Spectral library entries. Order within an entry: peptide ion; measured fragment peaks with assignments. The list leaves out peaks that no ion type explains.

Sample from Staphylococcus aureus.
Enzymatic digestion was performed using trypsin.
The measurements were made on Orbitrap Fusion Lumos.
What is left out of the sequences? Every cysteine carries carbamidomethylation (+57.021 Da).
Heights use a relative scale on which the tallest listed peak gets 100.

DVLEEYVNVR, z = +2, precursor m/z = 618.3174
136.075,38 imm(Y)
175.119,18 y1
187.107,32 a2
215.101,34 b2
650.367,44 y5
779.401,69 y6
908.445,100 y7
1021.524,70 y8
Est. probability: 99%